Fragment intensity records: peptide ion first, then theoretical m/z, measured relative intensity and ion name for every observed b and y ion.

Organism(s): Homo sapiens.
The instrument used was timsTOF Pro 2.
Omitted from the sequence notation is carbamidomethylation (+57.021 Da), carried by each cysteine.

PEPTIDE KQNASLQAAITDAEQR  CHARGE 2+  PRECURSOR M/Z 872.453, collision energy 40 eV
(257.161, 64) [b2] (303.178, 74) [y2] (432.220, 52) [y3] (442.241, 52) [b4] (503.257, 57) [y4] (529.273, 24) [b5]
(618.284, 36) [y5] (642.357, 15) [b6] (719.332, 100) [y6] (770.416, 56) [b7] (832.416, 61) [y7] (841.453, 53) [b8]
(903.453, 48) [y8] (912.490, 66) [b9] (974.490, 51) [y9] (1241.648, 22) [b12] (1302.665, 49) [y12] (1373.702, 11) [y13]

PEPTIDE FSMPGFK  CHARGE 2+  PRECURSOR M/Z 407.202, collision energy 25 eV
(294.181, 21) [y2] (351.203, 53) [y3] (448.255, 77) [y4] (579.296, 100) [y5] (666.328, 66) [y6]

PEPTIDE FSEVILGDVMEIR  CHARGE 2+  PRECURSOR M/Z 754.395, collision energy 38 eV
(235.108, 25) [b2] (288.203, 24) [y2] (364.150, 16) [b3] (417.246, 26) [y3] (463.219, 54) [b4] (548.286, 22) [y4]
(576.303, 22) [b5] (647.354, 19) [y5] (689.387, 12) [b6] (762.381, 18) [y6] (819.403, 75) [y7] (861.435, 12) [b8]
(932.487, 100) [y8] (960.504, 9) [b9] (1045.571, 18) [y9] (1144.639, 7) [y10] (1273.682, 20) [y11] (1333.671, 11) [b12]

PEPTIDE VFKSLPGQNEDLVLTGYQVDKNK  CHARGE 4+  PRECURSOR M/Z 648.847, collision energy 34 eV
(365.218, 27) [b7++] (447.738, 56) [y7++] (476.248, 78) [y8++] (486.269, 54) [b9++] (504.278, 27) [y4] (526.772, 37) [y9++]
(575.355, 100) [b5] (583.314, 31) [y10++] (603.346, 26) [y5] (632.848, 46) [y11++] (672.408, 24) [b6] (714.380, 46) [b13++]
(729.429, 30) [b7] (731.405, 22) [y6] (746.904, 18) [y13++] (811.425, 39) [y14++] (821.446, 34) [b15++] (857.488, 6) [b8]
(894.468, 30) [y7] (951.489, 46) [y8] (1052.537, 61) [y9] (1066.055, 41) [y19++] (1100.573, 31) [b10] (1102.565, 22) [b20++]
(1165.621, 30) [y10] (1166.613, 25) [b21++] (1264.690, 14) [y11]

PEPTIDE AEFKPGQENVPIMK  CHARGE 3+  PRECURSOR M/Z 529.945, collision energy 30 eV
(278.153, 53) [y2] (294.183, 60) [y5++] (488.290, 100) [y4] (501.238, 97) [b9++] (556.792, 69) [y10++] (620.840, 67) [y11++]
(694.374, 92) [y12++] (701.401, 72) [y6] (721.361, 8) [b13++] (830.444, 17) [y7] (887.426, 41) [b8] (1001.469, 23) [b9]
(1015.524, 48) [y9] (1100.537, 36) [b10] (1112.577, 43) [y10]

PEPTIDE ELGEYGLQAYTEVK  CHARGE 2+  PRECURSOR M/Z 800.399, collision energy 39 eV
(375.224, 44) [y3] (429.198, 98) [b4] (476.271, 35) [y4] (592.261, 30) [b5] (639.335, 36) [y5] (649.283, 32) [b6]
(710.372, 70) [y6] (762.367, 60) [b7] (838.430, 100) [y7] (890.425, 38) [b8] (951.515, 22) [y8] (961.463, 25) [b9]
(1008.536, 44) [y9] (1171.599, 24) [y10] (1225.574, 14) [b11] (1300.642, 19) [y11] (1354.616, 31) [b12] (1357.663, 36) [y12]

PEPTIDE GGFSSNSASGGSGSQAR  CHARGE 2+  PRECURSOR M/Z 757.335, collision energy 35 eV
(246.156, 23) [y2] (262.119, 7) [b3] (349.151, 19) [b4] (374.215, 17) [y3] (436.183, 15) [b5] (461.247, 21) [y4]
(518.268, 68) [y5] (550.226, 28) [b6] (605.300, 36) [y6] (637.258, 19) [b7] (662.322, 37) [y7] (708.295, 24) [b8]
(719.343, 76) [y8] (795.327, 29) [b9] (806.375, 100) [y9] (852.348, 11) [b10] (877.412, 52) [y10] (909.370, 5) [b11]
(964.444, 56) [y11] (996.402, 7) [b12] (1053.423, 8) [b13] (1078.487, 35) [y12] (1140.455, 10) [b14] (1165.519, 18) [y13]
(1252.551, 8) [y14] (1268.514, 2) [b15] (1339.551, 15) [b16]

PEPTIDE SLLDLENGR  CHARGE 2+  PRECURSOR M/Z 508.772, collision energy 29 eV
(314.207, 15) [b3] (346.183, 21) [y3] (429.234, 21) [b4] (475.226, 43) [y4] (588.310, 49) [y5] (703.337, 100) [y6]
(785.404, 12) [b7] (816.421, 57) [y7] (929.505, 13) [y8]

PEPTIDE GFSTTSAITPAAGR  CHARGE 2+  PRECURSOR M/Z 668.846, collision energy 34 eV
(232.140, 17) [y2] (292.129, 6) [b3] (303.178, 13) [y3] (471.267, 72) [y5] (494.225, 15) [b5] (572.315, 86) [y6]
(581.257, 11) [b6] (652.294, 19) [b7] (685.399, 100) [y7] (756.436, 47) [y8] (765.378, 6) [b8] (843.468, 81) [y9]
(866.425, 12) [b9] (944.516, 36) [y10] (963.478, 8) [b10] (1034.515, 9) [b11] (1045.564, 21) [y11] (1105.552, 3) [b12]
(1132.596, 18) [y12]